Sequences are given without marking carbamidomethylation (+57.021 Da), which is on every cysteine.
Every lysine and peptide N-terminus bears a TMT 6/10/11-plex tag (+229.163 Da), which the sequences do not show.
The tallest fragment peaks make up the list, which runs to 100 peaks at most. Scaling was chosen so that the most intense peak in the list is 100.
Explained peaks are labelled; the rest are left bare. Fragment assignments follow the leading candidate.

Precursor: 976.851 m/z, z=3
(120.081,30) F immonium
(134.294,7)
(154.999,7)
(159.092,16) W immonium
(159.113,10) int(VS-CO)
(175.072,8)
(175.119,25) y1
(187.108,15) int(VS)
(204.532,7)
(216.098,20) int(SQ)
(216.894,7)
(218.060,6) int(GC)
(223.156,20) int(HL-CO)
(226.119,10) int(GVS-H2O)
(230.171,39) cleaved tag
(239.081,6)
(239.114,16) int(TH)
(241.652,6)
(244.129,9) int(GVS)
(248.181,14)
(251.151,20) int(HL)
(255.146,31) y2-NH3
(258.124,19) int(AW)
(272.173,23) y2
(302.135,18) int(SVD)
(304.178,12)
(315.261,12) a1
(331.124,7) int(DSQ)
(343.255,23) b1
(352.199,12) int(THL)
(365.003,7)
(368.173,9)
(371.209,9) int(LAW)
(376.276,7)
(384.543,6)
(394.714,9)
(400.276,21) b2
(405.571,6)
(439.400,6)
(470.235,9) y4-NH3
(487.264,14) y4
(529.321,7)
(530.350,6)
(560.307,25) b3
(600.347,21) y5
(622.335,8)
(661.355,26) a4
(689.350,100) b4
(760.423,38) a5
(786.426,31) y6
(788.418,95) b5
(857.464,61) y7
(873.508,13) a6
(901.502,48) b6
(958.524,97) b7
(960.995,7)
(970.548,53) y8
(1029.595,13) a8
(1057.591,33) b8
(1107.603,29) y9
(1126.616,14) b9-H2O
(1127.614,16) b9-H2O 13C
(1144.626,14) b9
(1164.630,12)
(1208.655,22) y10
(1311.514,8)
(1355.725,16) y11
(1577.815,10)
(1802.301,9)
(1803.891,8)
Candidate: LGCEVLGVSVDSQFTHLAWINTPR [99%]
Formula: C128[13C]4H207N34[15N]O38S
Backbone bonds with an ion: 19 of 23
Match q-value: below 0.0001

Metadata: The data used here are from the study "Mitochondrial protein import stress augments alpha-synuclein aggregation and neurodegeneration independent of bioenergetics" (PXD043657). The specimen is from Mus musculus. Digested with trypsin. Tandem mass spectra were obtained on Orbitrap Fusion Lumos.